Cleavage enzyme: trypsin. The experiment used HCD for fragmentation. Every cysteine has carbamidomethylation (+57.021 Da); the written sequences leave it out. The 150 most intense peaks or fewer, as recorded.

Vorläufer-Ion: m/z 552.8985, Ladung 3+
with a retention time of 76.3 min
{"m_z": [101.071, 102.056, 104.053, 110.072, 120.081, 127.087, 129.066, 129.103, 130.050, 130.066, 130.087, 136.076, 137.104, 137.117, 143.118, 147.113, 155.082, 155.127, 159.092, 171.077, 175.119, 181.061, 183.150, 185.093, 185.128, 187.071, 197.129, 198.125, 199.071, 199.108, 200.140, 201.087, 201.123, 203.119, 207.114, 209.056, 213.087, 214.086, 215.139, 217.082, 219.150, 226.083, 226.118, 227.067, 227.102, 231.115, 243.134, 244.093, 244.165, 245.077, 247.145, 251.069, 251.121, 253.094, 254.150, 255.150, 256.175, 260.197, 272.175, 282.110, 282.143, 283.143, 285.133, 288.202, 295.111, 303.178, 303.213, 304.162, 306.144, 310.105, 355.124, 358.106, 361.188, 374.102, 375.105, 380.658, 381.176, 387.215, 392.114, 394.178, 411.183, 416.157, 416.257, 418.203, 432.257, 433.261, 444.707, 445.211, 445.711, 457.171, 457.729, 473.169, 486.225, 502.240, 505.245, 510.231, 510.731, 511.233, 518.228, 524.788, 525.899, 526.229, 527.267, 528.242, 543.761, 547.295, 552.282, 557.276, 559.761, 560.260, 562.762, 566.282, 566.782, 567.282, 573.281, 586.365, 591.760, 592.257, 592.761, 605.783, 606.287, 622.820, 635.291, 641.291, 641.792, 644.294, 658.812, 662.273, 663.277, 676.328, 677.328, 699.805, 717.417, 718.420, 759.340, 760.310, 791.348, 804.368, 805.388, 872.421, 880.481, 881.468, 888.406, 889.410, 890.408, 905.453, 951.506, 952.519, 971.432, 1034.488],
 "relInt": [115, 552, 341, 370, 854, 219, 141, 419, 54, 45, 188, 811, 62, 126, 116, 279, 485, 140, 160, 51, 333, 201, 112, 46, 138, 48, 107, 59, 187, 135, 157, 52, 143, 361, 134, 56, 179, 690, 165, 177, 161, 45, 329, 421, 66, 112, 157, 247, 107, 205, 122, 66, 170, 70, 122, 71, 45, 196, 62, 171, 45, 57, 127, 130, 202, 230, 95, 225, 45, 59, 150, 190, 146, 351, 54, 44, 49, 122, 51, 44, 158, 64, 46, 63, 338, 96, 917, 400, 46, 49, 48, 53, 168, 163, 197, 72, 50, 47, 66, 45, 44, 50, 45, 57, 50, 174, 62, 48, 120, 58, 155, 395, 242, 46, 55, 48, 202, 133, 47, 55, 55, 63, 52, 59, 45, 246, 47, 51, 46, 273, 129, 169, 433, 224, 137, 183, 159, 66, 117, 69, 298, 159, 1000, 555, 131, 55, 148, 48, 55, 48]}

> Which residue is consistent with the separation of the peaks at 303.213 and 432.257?
Here the gap is 129.044, a match for glutamate (E) with its residue mass of 129.043.

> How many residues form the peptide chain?
The peptide has 13 residues.

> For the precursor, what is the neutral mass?
By the relation M = (m/z − 1.00728) × 3, M is 1655.674 Da.

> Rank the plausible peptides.
#1 EDMVFM[+15.9949]PDEDERK (0.99)

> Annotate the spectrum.
102.06 -> a1, 104.05 -> imm(M), 120.08 -> imm(F), 129.10 -> y1-H2O, 130.09 -> y1-NH3, 147.11 -> y1, 217.08 -> a2, 227.07 -> b2-H2O, 245.08 -> b2, 303.21 -> y2, 358.11 -> b3-H2O, 394.18 -> internal VFM[+15.9949], 432.26 -> y3, 433.26 -> y3 13C, 444.71 -> y7²⁺, 445.21 -> y7²⁺ 13C, 445.71 -> y7²⁺ 13C2, 457.17 -> b4-H2O, 486.23 -> y8-CH4SO²⁺, 518.23 -> y8²⁺, 559.76 -> y9-CH4SO²⁺, 560.26 -> y9-CH4SO²⁺ 13C, 591.76 -> y9²⁺, 592.26 -> y9²⁺ 13C, 592.76 -> y9²⁺ 13C2, 641.29 -> y10²⁺, 641.79 -> y10²⁺ 13C, 676.33 -> y5, 677.33 -> y5 13C, 791.35 -> y6, 888.41 -> y7, 889.41 -> y7 13C, 890.41 -> y7 13C2

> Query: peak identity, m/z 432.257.
The peak at m/z 432.257 comes from y3, that is, the last 3 residues (ERK), charge 1+.

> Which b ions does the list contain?
b2.

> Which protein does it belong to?
Protein-glutamine gamma-glutamyltransferase 4 (TGM4, P49221), residues 144 to 156.

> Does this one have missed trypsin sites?
1, on the C-terminal side of R12.